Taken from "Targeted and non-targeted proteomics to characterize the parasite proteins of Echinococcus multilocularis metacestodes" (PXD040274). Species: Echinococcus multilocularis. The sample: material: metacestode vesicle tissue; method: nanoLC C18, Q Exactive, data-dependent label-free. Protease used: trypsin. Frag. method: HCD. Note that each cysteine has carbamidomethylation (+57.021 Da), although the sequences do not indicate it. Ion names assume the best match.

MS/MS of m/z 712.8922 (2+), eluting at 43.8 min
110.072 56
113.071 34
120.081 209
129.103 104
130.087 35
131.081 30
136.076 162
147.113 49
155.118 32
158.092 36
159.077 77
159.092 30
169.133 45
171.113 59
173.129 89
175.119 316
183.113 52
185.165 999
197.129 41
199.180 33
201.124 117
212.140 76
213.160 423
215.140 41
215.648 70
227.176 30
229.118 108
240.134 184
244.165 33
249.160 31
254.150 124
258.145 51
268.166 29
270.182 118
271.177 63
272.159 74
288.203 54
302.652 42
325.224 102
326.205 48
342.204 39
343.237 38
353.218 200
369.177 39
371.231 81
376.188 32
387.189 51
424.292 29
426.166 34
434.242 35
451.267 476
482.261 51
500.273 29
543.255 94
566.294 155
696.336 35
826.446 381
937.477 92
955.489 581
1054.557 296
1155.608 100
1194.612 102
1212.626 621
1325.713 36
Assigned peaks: {"175.119": "y1 +R", "288.203": "y2 +I", "451.267": "y3 +Y", "566.294": "y4 +D", "826.446": "y6 +LF", "955.489": "y7 +E", "1054.557": "y8 +V", "1155.608": "y9 +T", "1212.626": "y10 +G", "1325.713": "y11 +L", "213.160": "b2 +VL", "270.182": "b3 +G", "371.231": "b4 +T", "158.092": "y1-NH3", "271.177": "y2-NH3", "434.242": "y3-NH3", "696.336": "y5-NH3", "937.477": "y7-H2O", "1194.612": "y10-H2O", "353.218": "b4-H2O", "185.165": "a2", "343.237": "a4", "131.081": "internal GT-CO", "159.077": "internal GT", "171.113": "internal LG", "173.129": "internal TV-CO", "183.113": "internal TV-H2O", "201.124": "internal TV", "229.118": "internal VE", "240.134": "internal GTV-H2O", "254.150": "internal LGT-H2O", "258.145": "internal GTV", "272.159": "internal LGT", "342.204": "internal VEL", "376.188": "internal LFD", "387.189": "internal GTVE", "426.166": "internal FDY", "120.081": "imm(F)", "136.076": "imm(Y)"}
Top candidate: VLGTVELFDYIR
Confidence: 99%
Lower-ranked matches: none
Elemental formula: C67H105N15O19 | Error: -0.9 ppm | Backbone bonds with an ion: 10 of 11 | Residues whose order the peaks leave open: L7-F8